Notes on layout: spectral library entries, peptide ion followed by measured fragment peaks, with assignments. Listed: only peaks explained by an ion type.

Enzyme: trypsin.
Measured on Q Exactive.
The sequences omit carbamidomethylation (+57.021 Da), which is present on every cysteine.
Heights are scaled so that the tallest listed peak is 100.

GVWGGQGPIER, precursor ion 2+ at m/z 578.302
101.072	4	imm. Q
102.056	3	imm. E
127.087	2	internal GP-CO
129.103	32	a2
155.082	2	internal GP
157.097	3	b2
159.092	100	imm. W
175.120	26	y1
301.131	5	internal WGG
304.162	5	y2
400.200	1	b4
491.738	1	y9-NH3++
497.272	2	y4-NH3
514.299	10	y4
554.292	5	y5-NH3
571.321	26	y5
682.354	5	y6-NH3
699.383	8	y6
756.405	20	y7
796.397	6	y8-NH3
813.424	81	y8
999.504	19	y9
Assignment confidence: very high, 99%

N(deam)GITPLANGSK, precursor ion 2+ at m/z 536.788
129.103	38	y1-H2O
130.087	24	y1-NH3
145.061	8	a2
147.113	14	y1
171.113	8	internal GI
173.056	12	b2
183.150	16	internal PL-CO
187.145	9	internal IT-CO
197.129	5	internal IT-H2O
199.108	4	internal TP
211.145	15	internal PL
215.140	17	internal IT
258.145	19	a3
272.162	9	internal GIT
282.183	8	internal PLA
286.141	11	b3
291.167	12	y3
312.192	5	internal ITP
359.193	9	a4
369.178	11	b4-H2O
387.191	8	b4
388.184	7	y4-NH3
396.227	6	internal PLAN
405.211	24	y4
458.236	4	y5-H2O
459.223	7	y5-NH3
476.248	36	y5
589.330	17	y6
668.373	5	b7
669.362	11	y7-NH3
686.386	100	y7
787.436	19	y8
Assignment confidence: very high, 98%

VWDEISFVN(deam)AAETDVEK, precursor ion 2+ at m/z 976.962
120.081	20	imm. F
129.103	32	y1-H2O
130.087	7	y1-NH3
147.113	13	y1
159.092	57	imm. W
201.087	16	internal AE
201.123	15	internal IS
217.082	9	internal TD
229.119	15	internal VE
235.109	19	internal SF
245.077	49	internal DE
258.108	12	internal N(deam)AA
258.163	53	a2
276.154	21	y2
286.156	82	b2
302.113	59	internal WD
316.151	6	internal TDV
344.146	7	internal DVE
346.126	12	internal ETD
358.161	28	internal DEI
375.226	28	y3
387.150	26	internal N(deam)AAE
401.183	100	b3
431.155	55	internal WDE
445.194	14	internal DEIS
490.250	24	y4
502.228	18	a4
530.227	51	b4
591.304	53	y5
720.337	16	y6
773.364	7	y7-H2O
791.379	39	y7
862.418	62	y8
1076.506	35	y10
1223.576	14	y11
1310.598	28	y12
Assignment confidence: very high, 98%